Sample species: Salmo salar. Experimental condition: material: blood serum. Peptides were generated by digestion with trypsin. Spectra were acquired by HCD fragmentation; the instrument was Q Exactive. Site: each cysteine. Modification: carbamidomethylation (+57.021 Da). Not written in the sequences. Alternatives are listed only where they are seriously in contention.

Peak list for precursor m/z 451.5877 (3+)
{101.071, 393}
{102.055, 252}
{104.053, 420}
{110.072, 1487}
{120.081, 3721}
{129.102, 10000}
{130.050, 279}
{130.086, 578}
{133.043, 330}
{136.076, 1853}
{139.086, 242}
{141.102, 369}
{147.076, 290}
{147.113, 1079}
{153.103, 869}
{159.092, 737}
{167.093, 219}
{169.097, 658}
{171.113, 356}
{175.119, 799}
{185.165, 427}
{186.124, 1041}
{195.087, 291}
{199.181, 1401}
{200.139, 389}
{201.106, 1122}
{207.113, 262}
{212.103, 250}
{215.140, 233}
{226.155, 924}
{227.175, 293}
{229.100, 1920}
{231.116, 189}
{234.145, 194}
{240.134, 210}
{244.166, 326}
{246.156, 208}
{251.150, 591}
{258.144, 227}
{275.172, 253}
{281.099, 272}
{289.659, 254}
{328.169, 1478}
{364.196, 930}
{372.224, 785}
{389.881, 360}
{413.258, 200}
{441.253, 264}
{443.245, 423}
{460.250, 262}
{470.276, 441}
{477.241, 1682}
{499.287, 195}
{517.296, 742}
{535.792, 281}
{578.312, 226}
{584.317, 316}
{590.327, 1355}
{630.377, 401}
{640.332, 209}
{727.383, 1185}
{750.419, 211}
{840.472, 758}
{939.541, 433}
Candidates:
1. GKPMVIHLGGTSR (near certain)
Modifications: none
Monoisotopic mass: 1351.7394 Da
Precursor error: +1.4 ppm
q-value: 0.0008
Order not fixed by the main ion series: G1-K2, G9-S12
Fragment matches:
mz,ion
104.053,imm. M
110.072,imm. H
169.097,b2-NH3
175.119,y1
186.124,b2
328.169,internal-PMV
364.196,y7 2+
389.881,y11 3+
441.253,internal-PMVI
470.276,y9 2+
477.241,y5
535.792,y10 2+
578.312,internal-PMVIH
584.317,y11 2+
590.327,y6
727.383,y7
840.472,y8
939.541,y9